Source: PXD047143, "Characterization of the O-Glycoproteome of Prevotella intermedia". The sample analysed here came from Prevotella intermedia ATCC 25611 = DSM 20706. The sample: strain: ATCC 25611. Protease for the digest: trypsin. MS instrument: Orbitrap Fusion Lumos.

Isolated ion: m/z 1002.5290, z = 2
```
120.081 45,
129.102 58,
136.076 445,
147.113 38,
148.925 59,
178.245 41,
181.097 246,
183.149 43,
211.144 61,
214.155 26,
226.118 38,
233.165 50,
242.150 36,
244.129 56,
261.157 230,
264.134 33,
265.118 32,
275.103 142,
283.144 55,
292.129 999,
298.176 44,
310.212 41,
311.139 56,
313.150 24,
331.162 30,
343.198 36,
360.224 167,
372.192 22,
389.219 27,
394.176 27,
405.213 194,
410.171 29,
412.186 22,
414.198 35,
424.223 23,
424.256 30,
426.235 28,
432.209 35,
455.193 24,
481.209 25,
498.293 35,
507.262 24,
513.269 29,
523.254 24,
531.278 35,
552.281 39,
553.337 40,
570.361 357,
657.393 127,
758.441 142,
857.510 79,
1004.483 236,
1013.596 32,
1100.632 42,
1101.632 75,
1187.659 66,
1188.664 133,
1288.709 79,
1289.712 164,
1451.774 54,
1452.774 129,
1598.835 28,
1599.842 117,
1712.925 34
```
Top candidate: YQIFYTSTK[+43.0058]VTSPIANK, 80%; other, 20%
Measured neutral mass: 2003.043 Da
Peak identities: immonium F at 120.081 | y1-H2O at 129.102 | immonium Y at 136.076 | y1 at 147.113 | internal PI-CO at 183.149 | internal PI at 211.144 | internal QI-CO at 214.155 | internal QI at 242.150 | y2-NH3 at 244.129 | y2 at 261.157 | a2 at 264.134 | internal YT at 265.118 | b2-NH3 at 275.103 | internal FY-CO at 283.144 | b2 at 292.129 | internal SPI at 298.176 | internal FY at 311.139 | internal QIF at 389.219 | internal FYT-H2O at 394.176 | b3 at 405.213 | internal FYT at 412.186 | internal IFY at 424.223 | b4 at 552.281 | b8 at 1004.483 | y10 at 1101.632 | y11 at 1188.664 | y12 at 1289.712 | y13 at 1452.774 | y14 at 1599.842 | y15 at 1712.925